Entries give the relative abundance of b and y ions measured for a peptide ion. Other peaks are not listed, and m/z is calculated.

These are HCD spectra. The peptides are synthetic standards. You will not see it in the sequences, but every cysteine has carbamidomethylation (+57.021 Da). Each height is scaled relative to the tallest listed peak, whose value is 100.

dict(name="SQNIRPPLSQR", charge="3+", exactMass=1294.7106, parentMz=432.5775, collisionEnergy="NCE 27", mzs=[697.399, 604.847, 600.346, 540.817, 483.796, 427.254, 390.210, 349.203, 330.141, 216.098, 175.119], intensities=[6, 3, 2, 100, 13, 10, 4, 3, 1, 12, 2], ion=["y6", "y10(2+)", "y5", "y9(2+)", "y8(2+)", "y7(2+)", "y3", "y6(2+)", "b3", "b2", "y1"])

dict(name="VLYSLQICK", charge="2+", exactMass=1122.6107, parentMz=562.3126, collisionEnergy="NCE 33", mzs=[1024.550, 911.466, 748.402, 661.370, 548.286, 463.255, 456.236, 420.228, 376.223, 307.143, 213.160, 147.113], intensities=[15, 100, 62, 25, 19, 3, 4, 36, 4, 54, 45, 20], ion=["y8", "y7", "y6", "y5", "y4", "b4", "y7(2+)", "y3", "b3", "y2", "b2", "y1"])

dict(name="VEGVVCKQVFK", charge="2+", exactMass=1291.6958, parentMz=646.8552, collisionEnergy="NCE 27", mzs=[1193.635, 1146.598, 1064.592, 1007.571, 999.529, 908.502, 900.461, 809.434, 772.402, 649.403, 644.307, 597.321, 532.800, 521.308, 504.289, 500.268, 484.277, 454.755, 393.250, 385.208, 294.181, 286.140, 229.118, 147.113], intensities=[5, 11, 57, 7, 24, 73, 9, 43, 3, 11, 2, 53, 100, 7, 9, 2, 6, 9, 5, 26, 28, 31, 35, 16], ion=["y10", "b10", "y9", "y8", "b9", "y7", "b8", "y6", "b7", "y5", "b6", "y10(2+)", "y9(2+)", "y4", "y8(2+)", "b9(2+)", "b5", "y7(2+)", "y3", "b4", "y2", "b3", "b2", "y1"])

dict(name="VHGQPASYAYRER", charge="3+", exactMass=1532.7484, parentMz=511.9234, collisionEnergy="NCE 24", mzs=[717.847, 649.318, 620.807, 556.778, 422.215, 294.156, 237.135, 175.119], intensities=[3, 100, 5, 16, 4, 2, 25, 1], ion=["y12(2+)", "y11(2+)", "y10(2+)", "y9(2+)", "b4", "b3", "b2", "y1"])

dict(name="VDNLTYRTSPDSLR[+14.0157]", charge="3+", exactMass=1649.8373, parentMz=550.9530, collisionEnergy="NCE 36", mzs=[789.410, 776.392, 718.878, 688.362, 661.857, 605.315, 601.330, 554.791, 504.278, 473.259, 389.251, 329.146, 302.219, 301.169, 215.103, 189.135], intensities=[15, 100, 91, 10, 28, 66, 21, 20, 7, 4, 44, 14, 2, 5, 22, 21], ion=["y7", "y13(2+)", "y12(2+)", "y6", "y11(2+)", "y10(2+)", "y5", "y9(2+)", "y4", "y8(2+)", "y3", "b3", "y2", "y5(2+)", "b2", "y1"])